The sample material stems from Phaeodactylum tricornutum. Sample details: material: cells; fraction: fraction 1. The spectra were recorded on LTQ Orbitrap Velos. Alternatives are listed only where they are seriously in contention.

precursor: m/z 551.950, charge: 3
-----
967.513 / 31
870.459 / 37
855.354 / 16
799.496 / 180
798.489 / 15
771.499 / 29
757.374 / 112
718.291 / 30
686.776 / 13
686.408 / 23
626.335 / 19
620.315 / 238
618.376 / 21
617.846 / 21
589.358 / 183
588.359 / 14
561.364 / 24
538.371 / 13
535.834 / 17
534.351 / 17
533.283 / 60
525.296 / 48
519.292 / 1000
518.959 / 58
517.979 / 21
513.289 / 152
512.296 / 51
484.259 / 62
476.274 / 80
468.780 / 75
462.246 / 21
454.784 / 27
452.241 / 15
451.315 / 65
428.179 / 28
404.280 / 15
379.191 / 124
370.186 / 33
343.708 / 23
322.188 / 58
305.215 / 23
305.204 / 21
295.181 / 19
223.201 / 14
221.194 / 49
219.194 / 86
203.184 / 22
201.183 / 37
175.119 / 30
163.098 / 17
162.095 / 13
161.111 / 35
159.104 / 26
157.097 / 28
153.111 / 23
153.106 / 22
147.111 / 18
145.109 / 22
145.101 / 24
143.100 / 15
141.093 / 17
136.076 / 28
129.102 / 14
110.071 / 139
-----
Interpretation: [iTRAQ8plex]-GNLPLHSAAS[Phospho]FR 99%
Modified residues: an iTRAQ 8-plex tag on the N-terminus and phosphorylation on S10
Measured neutral mass: 1652.828 Da
Peaks accounted for: 110.07 is immonium H, 175.12 is y1, 305.22 is cleaved tag, 322.19 is y2, 379.19 is y7-H3PO4 2+, 428.18 is y7 2+, 462.25 is y4-H3PO4, 468.78 is b6 2+, 476.27 is b2, 484.26 is y9-H3PO4 2+, 512.30 is b7 2+, 519.29 is prec-H3PO4 3+, 533.28 is y5-H3PO4, 561.36 is a3, 589.36 is b3, 617.85 is b10-H3PO4 2+, 620.32 is y6-H3PO4, 686.41 is b4, 718.29 is y6, 757.37 is y7-H3PO4, 771.50 is a5, 799.50 is b5, 855.35 is y7, 870.46 is y8-H3PO4, 967.51 is y9-H3PO4